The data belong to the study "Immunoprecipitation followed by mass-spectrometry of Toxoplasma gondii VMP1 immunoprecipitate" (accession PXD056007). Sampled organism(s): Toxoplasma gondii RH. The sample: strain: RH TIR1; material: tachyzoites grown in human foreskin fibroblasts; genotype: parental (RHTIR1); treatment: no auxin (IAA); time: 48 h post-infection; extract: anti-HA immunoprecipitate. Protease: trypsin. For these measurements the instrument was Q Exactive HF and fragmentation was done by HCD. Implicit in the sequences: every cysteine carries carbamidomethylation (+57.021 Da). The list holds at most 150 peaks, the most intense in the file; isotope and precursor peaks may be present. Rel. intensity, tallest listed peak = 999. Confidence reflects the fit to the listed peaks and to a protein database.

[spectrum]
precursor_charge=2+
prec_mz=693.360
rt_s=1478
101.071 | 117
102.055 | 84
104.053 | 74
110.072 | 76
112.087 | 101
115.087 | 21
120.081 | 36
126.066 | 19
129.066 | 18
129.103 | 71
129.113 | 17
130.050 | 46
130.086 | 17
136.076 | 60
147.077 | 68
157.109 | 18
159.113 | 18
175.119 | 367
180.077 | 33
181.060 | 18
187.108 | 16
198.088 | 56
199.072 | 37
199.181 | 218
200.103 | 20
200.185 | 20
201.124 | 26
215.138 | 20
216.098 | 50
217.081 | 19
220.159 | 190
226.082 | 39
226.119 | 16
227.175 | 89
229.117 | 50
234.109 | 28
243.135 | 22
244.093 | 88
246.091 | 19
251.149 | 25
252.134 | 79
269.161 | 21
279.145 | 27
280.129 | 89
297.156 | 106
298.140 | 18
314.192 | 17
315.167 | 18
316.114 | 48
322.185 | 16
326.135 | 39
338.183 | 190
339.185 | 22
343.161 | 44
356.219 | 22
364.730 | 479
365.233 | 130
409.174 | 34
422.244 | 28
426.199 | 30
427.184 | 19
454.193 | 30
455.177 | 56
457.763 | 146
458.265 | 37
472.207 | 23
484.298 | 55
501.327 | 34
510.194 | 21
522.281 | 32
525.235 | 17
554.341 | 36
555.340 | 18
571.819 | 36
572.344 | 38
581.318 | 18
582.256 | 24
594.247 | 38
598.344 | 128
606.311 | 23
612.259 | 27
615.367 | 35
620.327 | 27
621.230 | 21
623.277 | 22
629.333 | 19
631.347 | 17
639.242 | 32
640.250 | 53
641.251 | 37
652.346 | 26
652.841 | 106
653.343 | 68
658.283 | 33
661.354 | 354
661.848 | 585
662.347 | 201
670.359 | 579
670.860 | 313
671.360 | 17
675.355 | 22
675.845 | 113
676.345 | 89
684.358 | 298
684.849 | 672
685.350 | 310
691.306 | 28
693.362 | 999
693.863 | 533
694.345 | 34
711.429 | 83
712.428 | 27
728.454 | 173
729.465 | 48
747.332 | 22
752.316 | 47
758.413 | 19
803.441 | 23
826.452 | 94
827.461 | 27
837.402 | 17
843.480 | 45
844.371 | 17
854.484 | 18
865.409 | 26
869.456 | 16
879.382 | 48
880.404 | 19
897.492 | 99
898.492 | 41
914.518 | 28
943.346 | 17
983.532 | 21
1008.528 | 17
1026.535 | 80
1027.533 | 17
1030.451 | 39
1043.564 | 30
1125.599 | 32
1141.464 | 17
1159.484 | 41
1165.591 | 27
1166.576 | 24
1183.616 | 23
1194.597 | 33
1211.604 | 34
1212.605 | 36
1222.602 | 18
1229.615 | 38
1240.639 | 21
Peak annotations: 101.071 [a1]; 102.055 [immonium E]; 112.087 [immonium R-NH3]; 129.113 [immonium R]; 157.109 [y1-H2O]; 175.119 [y1]; 201.124 [VE-CO internal]; 216.098 [a2]; 226.082 [b2-H2O]; 229.117 [VE internal]; 244.093 [b2]; 314.192 [y2-NH3]; 315.167 [a3]; 316.114 [EAD internal]; 326.135 [b3-NH3]; 343.161 [b3]; 356.219 [y6-NH3++]; 364.730 [y6++]; 365.233 [y6++ iso1]; 422.244 [y7++]; 454.193 [b4-H2O]; 455.177 [b4-NH3]; 457.763 [y8++]; 458.265 [y8++ iso1]; 472.207 [b4]; 484.298 [y4-NH3]; 501.327 [y4]; 522.281 [y9++]; 525.235 [b5-H2O]; 571.819 [y10++]; 598.344 [y5-NH3]; 606.311 [b11++]; 615.367 [y5]; 620.327 [y11-H2O++]; 629.333 [y11++]; 684.358 [precursor-H2O++]; 684.849 [precursor-NH3++]; 685.350 [precursor-NH3++ iso1]; 693.362 [precursor++]; 693.863 [precursor++ iso1]; 711.429 [y6-NH3]; 712.428 [y6-NH3 iso1]; 728.454 [y6]; 826.452 [y7-NH3]; 827.461 [y7-NH3 iso1]; 843.480 [y7]; 897.492 [y8-NH3]; 898.492 [y8-NH3 iso1]; 914.518 [y8]; 1026.535 [y9-NH3]; 1027.533 [y9-NH3 iso1]; 1043.564 [y9]; 1125.599 [y10-NH3]; 1183.616 [a11]; 1211.604 [b11]; 1212.605 [b11 iso1]; 1240.639 [y11-NH3]
Proposed sequence: QS[+27.9949]VEADINGLRR (80%) or [+27.9949]-QSVEADINGLRR (5%)
Positional isomers that this scan does not fully resolve.
Taxon: Homo sapiens
Observed mass: 1384.705 Da